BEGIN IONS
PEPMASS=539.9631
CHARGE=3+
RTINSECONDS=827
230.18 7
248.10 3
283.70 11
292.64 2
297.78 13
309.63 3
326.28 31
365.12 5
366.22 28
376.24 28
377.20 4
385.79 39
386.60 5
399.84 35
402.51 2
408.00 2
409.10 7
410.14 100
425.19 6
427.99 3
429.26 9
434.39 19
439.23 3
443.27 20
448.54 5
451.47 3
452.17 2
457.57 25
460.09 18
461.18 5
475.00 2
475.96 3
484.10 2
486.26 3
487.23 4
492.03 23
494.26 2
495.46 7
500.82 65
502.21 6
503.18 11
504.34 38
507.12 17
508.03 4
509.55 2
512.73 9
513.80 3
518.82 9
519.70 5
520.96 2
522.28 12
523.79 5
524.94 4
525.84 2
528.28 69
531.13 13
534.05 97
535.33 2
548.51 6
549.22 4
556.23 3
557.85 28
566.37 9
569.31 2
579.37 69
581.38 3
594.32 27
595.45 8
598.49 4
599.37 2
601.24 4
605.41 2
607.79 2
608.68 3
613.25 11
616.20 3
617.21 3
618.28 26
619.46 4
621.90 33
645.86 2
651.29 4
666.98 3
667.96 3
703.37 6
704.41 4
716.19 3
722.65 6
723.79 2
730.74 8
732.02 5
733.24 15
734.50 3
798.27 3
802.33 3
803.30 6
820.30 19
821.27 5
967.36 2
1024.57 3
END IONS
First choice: (+229.16)-GK(+42.01)HGFSDNQK(+229.16)
Match confidence: 0.99
Elemental formula: C65[13C]8H114N18[15N]2O21; Error: -0.1 ppm; Backbone bonds with an ion: 7 of 9; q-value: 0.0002; From protein: PEST proteolytic signal-containing nuclear protein (PCNP, Q8WW12); Residues: 151-160; Stretches of unproven order: G1-H3
Fragment matches:
b3^2 297.78
b4^2 326.28
y1 376.24
y1 iso1 377.20
b5^2 399.84
a2 429.26
b6-18^2 434.39
b6^2 443.27
b7^2 500.82
y2 504.34
y7^2 512.73
parent-18^3 534.05
b8^2 557.85
a3 566.37
b3 594.32
b3 iso1 595.45
b9-17^2 or b9-18^2 613.25
y3 618.28
y3 iso1 619.46
b9^2 621.90
b4 651.29
y4 733.24
y5 820.30
y5 iso1 821.27
y7 1024.57

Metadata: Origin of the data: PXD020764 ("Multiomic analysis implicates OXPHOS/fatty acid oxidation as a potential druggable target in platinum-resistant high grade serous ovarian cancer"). The sample is from Homo sapiens. Paired high grade serous ovarian cancer cell lines taken from three patients before and after acquiring platinum resistance were treated with carboplatin (8 and 24 hours) or vehicle, in biological triplicate, and profiled by multiomics to find pathways linked to resistance. These runs are the acetylome of the cell lines, multiplexed as six TMT-10plex groups, each with a pooled bridge channel. Experimental condition: material: cells; health: high grade serous ovarian cancer; extract: acetyl-lysine peptide enrichment (acetylome); multiplexed conditions: cell line pairs (platinum-sensitive and resistant), carboplatin 8 h, 24 h or vehicle, plus bridge channel. Protease for the digest: trypsin. Acquisition: CID on Orbitrap Fusion. Fragment tolerance: 0.5 m/z.